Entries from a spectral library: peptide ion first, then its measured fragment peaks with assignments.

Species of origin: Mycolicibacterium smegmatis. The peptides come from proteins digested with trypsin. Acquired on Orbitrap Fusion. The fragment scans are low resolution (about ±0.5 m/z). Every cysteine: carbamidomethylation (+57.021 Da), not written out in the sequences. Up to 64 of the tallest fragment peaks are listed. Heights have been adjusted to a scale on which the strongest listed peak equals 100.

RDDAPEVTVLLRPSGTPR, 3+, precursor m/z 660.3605
129.2 : 58 = a(1)
130.1 : 32
136.1 : 53
157.1 : 26 = y(1)-H2O
158.1 : 17
173.1 : 93
174.1 : 27
175.1 : 70 = y(1)
187.1 : 20 = y(3)++
199.2 : 27
200.1 : 26
201.3 : 28
214.1 : 19
221.1 : 26
272.2 : 33 = y(2) or b(2)
275.2 : 27
289.2 : 20
290.2 : 18
301.2 : 16
303.2 : 17
387.2 : 41 = b(3)
388.3 : 22
389.3 : 26
403.2 : 24
430.3 : 24 = y(4)
432.1 : 22
465.1 : 19
472.2 : 19
474.5 : 23
484.2 : 24
501.3 : 44
502.5 : 28
531.1 : 23
533.1 : 23
538.8 : 19
545.4 : 19
564.3 : 29
614.4 : 63 = y(6)
615.4 : 33 = y(6) isotope
646.1 : 100
651.3 : 30
654.6 : 53 = prec-H2O+++
655.4 : 63
714.1 : 32
751.2 : 22
761.5 : 25 = y(14)++
775.2 : 29
782.9 : 31
797.0 : 83 = y(15)++
797.7 : 50
800.4 : 38
832.1 : 25
840.7 : 33
850.4 : 18
854.7 : 48 = y(16)++ or b(16)++
866.9 : 21
884.5 : 19 = b(8)
899.5 : 19
901.7 : 25
904.2 : 27
964.5 : 16
983.4 : 21 = b(9)
1000.6 : 31
1001.5 : 20
Probability: 99%